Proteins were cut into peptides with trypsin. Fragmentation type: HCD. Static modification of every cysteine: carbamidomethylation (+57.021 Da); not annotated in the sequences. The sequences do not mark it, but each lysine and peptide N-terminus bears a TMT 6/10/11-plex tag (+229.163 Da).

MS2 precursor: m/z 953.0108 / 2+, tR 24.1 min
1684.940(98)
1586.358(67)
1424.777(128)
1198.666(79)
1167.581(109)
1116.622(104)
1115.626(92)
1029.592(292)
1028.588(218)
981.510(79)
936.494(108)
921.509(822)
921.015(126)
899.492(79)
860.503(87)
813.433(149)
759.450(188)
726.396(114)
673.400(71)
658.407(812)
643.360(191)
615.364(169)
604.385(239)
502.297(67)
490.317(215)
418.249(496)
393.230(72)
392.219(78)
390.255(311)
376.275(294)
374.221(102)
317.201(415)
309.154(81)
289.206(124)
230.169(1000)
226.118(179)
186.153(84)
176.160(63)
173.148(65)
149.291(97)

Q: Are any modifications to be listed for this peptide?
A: Yes - oxidation on M5.

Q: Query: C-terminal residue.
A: Lysine [K].

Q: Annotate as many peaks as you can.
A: 376.275 -> y1 | 490.317 -> y2 | 658.407 -> y4 | 759.450 -> y5 | 860.503 -> y6 | 1028.588 -> y8 | 1115.626 -> y9 | 317.201 -> b1 | 418.249 -> b2 | 643.360 -> b4 | 1198.666 -> y10-CH4SO | 726.396 -> b5-CH4SO | 813.433 -> b6-CH4SO | 289.206 -> a1 | 390.255 -> a2 | 615.364 -> a4 | 921.015 -> p-CH4SO^2 | 226.118 -> int PQ | 230.169 -> tag ion | 1116.622 -> y9 isotope

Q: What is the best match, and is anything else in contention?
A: STPQM(+15.99)SPATTPANK (almost certain)

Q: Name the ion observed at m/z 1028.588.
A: The annotation at m/z 1028.588 is y8, which stands for the last 8 residues (PATTPANK), charge 1+.

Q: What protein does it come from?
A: GTPase-activating protein and VPS9 domain-containing protein 1 (Gapvd1, Q6PAR5, Mus musculus), residues 461 to 474.